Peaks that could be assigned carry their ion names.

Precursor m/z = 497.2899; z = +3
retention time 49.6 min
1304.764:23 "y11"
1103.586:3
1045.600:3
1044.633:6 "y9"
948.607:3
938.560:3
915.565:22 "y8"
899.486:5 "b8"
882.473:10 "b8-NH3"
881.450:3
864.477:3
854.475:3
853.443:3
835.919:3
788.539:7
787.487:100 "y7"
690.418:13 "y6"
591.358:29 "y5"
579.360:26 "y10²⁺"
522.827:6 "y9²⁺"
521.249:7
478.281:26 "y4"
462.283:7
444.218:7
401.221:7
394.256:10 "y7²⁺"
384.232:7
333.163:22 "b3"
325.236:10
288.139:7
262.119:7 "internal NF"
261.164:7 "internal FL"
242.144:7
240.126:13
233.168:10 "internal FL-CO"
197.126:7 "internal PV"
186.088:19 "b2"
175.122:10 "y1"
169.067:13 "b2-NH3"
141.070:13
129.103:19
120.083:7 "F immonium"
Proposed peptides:
1. ANFLEKPVLGFVR (0.99)
Molecular formula: C71H112N18O17; Theoretical neutral mass: 1488.8453 Da; Matched intensity: 73%; Bonds covered: 9 of 12

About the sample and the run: Proteins were proteolysed with trypsin.